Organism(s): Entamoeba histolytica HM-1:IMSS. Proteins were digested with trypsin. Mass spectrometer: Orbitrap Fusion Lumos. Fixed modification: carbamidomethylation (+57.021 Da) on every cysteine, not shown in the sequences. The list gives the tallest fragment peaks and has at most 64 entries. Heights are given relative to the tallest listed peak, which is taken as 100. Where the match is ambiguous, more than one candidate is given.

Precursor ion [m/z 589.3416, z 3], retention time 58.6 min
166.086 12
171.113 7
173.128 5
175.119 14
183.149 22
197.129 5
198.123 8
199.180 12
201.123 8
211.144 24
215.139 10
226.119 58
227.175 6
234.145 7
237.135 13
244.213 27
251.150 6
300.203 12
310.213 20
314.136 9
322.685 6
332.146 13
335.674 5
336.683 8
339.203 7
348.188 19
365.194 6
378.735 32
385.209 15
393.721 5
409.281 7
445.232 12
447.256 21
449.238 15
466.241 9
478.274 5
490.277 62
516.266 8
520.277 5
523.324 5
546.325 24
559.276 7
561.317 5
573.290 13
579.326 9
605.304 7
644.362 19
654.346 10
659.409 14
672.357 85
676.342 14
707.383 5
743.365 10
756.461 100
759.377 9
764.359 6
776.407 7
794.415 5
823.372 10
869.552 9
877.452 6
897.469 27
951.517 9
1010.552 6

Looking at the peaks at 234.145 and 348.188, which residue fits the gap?
Here the gap is 114.043, a match for asparagine (N) with its residue mass of 114.043.

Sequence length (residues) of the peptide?
Length: 17 residues.

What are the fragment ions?
234.145 y2 +SK
348.188 y3 +N
447.256 y4 +V
546.325 y5 +V
659.409 y6 +L
756.461 y7 +P
378.735 y7^2
869.552 y8 +I
332.146 b3 +GHH
445.232 b4 +I
516.266 b5 +A
573.290 b6 +G
672.357 b7 +V
336.683 b7^2
385.209 b8^2 +P
897.469 b9 +Q
449.238 b9^2
1010.552 b10 +I
166.086 y3-NH3^2
314.136 b3-H2O
654.346 b7-H2O
644.362 a7
183.149 int(IP-CO)
197.129 int(VP)
198.123 int(PQ-CO)
211.144 int(IP)
226.119 int(PQ)
251.150 int(HI)
310.213 int(PLV)
339.203 int(PQI)
409.281 int(PLVV)
523.324 int(PLVVN)

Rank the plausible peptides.
- GHHIAGVPQIPLVVNSK (99%)

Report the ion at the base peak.
The peak at m/z 756.461 is assigned to y7, which represents the last 7 residues (PLVVNSK), charge 1+.